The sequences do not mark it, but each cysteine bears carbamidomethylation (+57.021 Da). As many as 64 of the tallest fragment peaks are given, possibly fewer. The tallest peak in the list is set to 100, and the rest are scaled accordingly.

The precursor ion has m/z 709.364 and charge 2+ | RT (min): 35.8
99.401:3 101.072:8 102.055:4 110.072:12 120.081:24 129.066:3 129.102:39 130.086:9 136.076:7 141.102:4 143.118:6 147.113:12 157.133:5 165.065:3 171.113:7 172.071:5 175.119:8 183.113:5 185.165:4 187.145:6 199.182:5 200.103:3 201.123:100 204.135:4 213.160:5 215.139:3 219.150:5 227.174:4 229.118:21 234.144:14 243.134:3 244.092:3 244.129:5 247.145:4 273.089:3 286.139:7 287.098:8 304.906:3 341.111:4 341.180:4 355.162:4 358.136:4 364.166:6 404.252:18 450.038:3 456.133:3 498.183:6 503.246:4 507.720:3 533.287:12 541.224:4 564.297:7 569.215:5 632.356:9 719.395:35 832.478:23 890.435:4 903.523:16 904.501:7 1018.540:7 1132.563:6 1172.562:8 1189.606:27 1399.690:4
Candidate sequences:
* DIGNDALSVEGLSK: 99%
Formula: C59H100N16O24 | Explained intensity: 65% | Bond coverage: 11 of 13 | Source protein: ABC transporter, ATP-binding protein (ANACAC_03662, B0MJ57) | Protein positions: 314-327 | Neutral mass: 1416.713 Da
Assignments: E immonium 102.06; y1-H2O 129.10; y1-NH3 130.09; internal-IG-CO 143.12; y1 147.11; internal-IG 171.11; internal-GN 172.07; a2 201.12; b2 229.12; y2 234.14; b3 286.14; internal-GND 287.10; internal-GNDA 358.14; y4 404.25; b5-NH3 498.18; y5 533.29; b6-NH3 569.22; y6 632.36; y7 719.40; y8 832.48; y9 903.52; y10 1018.54; y12 1189.61

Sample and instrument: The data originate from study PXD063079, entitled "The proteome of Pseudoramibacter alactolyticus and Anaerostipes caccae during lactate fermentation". The study covers Anaerostipes caccae and Pseudoramibacter alactolyticus. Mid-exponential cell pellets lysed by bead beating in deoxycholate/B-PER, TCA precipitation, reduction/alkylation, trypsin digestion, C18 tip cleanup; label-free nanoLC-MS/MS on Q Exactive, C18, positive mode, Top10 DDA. Sample details: material: cells; time: mid-exponential phase. Cleavage enzyme: trypsin. Mass spectrometer Q Exactive, fragmentation HCD.